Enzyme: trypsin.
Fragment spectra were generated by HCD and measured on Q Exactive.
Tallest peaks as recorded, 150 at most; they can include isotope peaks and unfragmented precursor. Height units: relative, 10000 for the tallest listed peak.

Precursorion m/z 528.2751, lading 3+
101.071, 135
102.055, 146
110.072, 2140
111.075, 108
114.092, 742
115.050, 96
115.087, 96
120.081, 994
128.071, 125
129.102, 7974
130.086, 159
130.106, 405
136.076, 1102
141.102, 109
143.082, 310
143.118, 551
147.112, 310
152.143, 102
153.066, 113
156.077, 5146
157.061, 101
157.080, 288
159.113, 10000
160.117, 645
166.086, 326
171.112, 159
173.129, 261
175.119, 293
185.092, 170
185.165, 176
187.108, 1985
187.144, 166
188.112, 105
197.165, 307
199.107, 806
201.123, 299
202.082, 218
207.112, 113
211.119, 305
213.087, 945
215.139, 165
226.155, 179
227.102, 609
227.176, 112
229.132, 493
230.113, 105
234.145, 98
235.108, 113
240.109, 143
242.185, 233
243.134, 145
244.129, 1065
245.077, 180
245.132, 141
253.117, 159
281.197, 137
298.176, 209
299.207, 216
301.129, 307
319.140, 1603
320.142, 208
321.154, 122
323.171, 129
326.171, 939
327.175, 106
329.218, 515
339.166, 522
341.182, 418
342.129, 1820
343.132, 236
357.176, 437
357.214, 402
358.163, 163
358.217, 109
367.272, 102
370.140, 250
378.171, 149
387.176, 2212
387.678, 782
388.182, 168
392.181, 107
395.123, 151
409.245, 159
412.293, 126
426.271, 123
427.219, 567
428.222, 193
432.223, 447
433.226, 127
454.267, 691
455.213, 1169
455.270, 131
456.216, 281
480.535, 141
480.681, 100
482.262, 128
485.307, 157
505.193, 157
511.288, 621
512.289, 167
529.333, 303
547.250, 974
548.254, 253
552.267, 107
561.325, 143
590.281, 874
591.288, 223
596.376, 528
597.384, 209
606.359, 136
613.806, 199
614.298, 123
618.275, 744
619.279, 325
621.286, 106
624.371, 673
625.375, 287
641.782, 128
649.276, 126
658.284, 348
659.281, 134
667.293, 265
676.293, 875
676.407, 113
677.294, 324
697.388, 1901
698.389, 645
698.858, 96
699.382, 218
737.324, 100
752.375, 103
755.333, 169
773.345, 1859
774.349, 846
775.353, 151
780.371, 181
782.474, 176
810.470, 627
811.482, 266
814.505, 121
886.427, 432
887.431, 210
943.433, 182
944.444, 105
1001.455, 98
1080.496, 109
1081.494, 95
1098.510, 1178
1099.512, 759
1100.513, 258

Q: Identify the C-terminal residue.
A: H = histidine.

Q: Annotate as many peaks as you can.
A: immonium E (102.055), immonium H (110.072), immonium H iso1 (111.075), immonium Y (136.076), int(GL-CO) (143.118), y1 (156.077), y1 iso1 (157.080), a2 (159.113), a2 iso1 (160.117), int(GL) (171.112), int(PD-CO) (185.092), b2 (187.108), b2 iso1 (188.112), int(PE-CO) (199.107), int(PD) (213.087), int(KP) (226.155), int(PE) (227.102), int(LK) (242.185), b3 (244.129), int(ED) (245.077), b3 iso1 (245.132), int(GLK) (299.207), y2-H2O (301.129), y2 (319.140), y2 iso1 (320.142), int(PDI) (326.171), int(PDI) iso1 (327.175), a4 (329.218), int(KPD) (341.182), int(PED) (342.129), int(PED) iso1 (343.132), b4 (357.214), int(EDL) (358.163), b4 iso1 (358.217), y6-H2O 2+ (378.171), y6 2+ (387.176), y6 2+ iso1 (387.678), y6 2+ iso2 (388.182), int(DLY) (392.181), y3 (432.223), y3 iso1 (433.226), b9 2+ (454.267), int(DIPE) (455.213), int(DIPE) iso1 (456.216), b5 (485.307), y4 (547.250), y4 iso1 (548.254), int(PDIPE) (552.267), y10 2+ (613.806), int(PEDLY) (618.275), int(PEDLY) iso1 (619.279), y5-H2O (658.284), int(PDIPED) (667.293), y5 (676.293), y5 iso1 (677.294), b7 (697.388), b7 iso1 (698.389), y12 2+ (698.858), y6-H2O (755.333), y6 (773.345), y6 iso1 (774.349), y6 iso2 (775.353), a8 (782.474), b8 (810.470), y7 (886.427), y7 iso1 (887.431), y8 (1001.455), y9-H2O (1080.496), y9-H2O iso1 (1081.494), y9 (1098.510), y9 iso1 (1099.512), y9 iso2 (1100.513)

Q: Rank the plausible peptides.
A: SVGLKPDIPEDLYH, probability 0.99

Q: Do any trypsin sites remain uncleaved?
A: It has none.

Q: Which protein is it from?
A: Small ribosomal subunit protein uS15 (RpS13, Q03334), residues 77 to 90.

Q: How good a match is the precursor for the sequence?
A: m/z calculated: 528.2752. Resulting error: -0.3 ppm.

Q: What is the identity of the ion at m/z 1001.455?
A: The ion at m/z 1001.455 is y8, corresponding to the last 8 residues (DIPEDLYH), charge 1+.